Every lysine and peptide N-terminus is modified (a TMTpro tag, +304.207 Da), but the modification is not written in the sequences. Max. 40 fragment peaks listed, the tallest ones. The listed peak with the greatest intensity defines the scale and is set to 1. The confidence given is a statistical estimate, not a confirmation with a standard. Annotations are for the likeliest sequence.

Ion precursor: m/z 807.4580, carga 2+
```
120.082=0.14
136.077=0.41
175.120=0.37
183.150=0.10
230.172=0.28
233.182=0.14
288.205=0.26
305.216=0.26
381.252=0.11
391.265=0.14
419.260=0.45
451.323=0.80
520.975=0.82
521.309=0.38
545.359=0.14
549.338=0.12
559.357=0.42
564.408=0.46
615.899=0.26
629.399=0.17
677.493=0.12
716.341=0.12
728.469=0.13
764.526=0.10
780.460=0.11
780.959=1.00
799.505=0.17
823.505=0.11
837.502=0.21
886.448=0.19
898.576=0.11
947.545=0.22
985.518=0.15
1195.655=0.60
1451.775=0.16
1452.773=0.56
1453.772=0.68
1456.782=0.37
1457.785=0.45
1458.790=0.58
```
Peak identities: 175.120 -> y1 +R, 716.341 -> y5, 886.448 -> y7 +AV, 985.518 -> y8 +V, 1195.655 -> y10 +PL, 419.260 -> b1 +N, 629.399 -> b3 +PL, 728.469 -> b4 +V, 799.505 -> b5 +A, 898.576 -> b6 +V, 391.265 -> a1, 381.252 -> int PLVA, 136.077 -> immonium Y, 305.216 -> tag ion
First choice: NPLVAVYYTNR
Est. probability: 0.99
Other contenders: none
Modifications: only the fixed ones | Error: +7.2 ppm | Bonds covered: 6 of 10 | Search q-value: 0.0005 | Source protein: E3 ubiquitin-protein ligase CHIP (Stub1, Q9WUD1) | Protein positions: 57-67 | Protein's organism: Mus musculus | Order taken from the database: P2-L3, Y7-N10

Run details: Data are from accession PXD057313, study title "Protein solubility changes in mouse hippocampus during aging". Source organism: Mus musculus. Recorded for this sample: run type: fraction series; material: hippocampus; fraction: 15. Enzyme used for proteolysis: trypsin. Run on Orbitrap Exploris 480, fragmented with HCD.